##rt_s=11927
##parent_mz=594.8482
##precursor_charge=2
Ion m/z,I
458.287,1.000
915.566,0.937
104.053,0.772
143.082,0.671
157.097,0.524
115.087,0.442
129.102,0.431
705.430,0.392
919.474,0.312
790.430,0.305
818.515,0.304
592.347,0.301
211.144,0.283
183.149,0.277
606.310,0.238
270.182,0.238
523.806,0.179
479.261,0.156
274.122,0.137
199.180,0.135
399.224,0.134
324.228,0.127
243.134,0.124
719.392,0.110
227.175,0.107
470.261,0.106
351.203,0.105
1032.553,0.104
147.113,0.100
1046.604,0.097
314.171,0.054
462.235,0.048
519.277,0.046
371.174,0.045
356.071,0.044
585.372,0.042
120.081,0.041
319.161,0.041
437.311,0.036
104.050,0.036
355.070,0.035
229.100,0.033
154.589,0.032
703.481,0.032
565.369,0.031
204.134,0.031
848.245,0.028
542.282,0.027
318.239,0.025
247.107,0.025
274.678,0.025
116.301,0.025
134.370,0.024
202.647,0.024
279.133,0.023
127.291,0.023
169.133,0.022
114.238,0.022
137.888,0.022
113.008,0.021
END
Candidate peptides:
- [+43.0058]-VMPLIIQGFK (probable, 90%)
Modifications: carbamylation on the N-terminus | Theoretical neutral mass: 1187.6737 Da | Precursor error: +6.9 ppm | Explained intensity: 71% | Bonds covered: 8 of 9 | Taxon: Homo sapiens | Order not fixed by the main ion series: G8-F9
Ion assignments:
147.113  y1
351.203  y3
479.261  y4
592.347  y5
705.430  y6
818.515  y7
915.566  y8
458.287  y8++
1046.604  y9
523.806  y9++
143.082  b1
274.122  b2
371.174  b3
129.102  y1-H2O
462.235  y4-NH3
115.087  a1
183.149  int(PL-CO)
199.180  int(LI-CO)
211.144  int(PL)
227.175  int(LI)
229.100  int(MP)
324.228  int(PLI)
437.311  int(PLII)
565.369  int(PLIIQ)
104.053  imm(M)
120.081  imm(F)

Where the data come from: Material from Homo sapiens was analysed. Experimental condition: material: cells; strain: 143B.TK- and its rho0 derivative (mixed); method: SILAC labelling, Q Exactive; silac mix: rho0 cells versus parental 143B.TK- cells. The proteins had been digested by trypsin. Fragmentation method: HCD.